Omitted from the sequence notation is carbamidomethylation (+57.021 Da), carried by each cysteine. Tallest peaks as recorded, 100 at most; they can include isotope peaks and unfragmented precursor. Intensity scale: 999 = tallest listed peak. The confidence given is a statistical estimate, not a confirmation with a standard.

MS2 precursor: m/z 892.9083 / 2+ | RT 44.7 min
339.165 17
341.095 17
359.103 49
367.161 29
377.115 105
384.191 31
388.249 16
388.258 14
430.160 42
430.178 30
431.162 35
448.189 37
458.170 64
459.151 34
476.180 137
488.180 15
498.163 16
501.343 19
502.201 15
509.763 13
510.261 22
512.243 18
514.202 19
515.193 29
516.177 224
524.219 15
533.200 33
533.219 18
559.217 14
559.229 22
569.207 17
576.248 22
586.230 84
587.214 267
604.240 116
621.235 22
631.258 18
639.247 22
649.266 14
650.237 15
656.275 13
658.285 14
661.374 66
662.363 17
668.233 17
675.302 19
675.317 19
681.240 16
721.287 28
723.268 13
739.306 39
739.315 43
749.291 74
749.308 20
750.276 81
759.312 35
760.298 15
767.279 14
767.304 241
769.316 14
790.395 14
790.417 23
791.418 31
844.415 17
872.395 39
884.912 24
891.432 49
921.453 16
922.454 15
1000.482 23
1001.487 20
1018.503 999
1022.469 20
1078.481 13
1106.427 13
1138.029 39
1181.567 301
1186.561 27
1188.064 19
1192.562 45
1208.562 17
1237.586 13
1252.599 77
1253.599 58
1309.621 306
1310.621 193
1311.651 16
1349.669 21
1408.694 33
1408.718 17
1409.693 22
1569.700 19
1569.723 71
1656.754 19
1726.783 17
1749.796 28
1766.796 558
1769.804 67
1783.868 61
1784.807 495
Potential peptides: unidentified

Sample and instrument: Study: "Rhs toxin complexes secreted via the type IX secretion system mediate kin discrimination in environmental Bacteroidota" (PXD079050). The sample was taken from Chryseobacterium nematophagum. The sample: material: culture supernatant (secreted proteins); genotype: wild type; time: overnight culture; extract: TCA precipitation. Digestion of the proteins employed trypsin. For these measurements the instrument was timsTOF HT.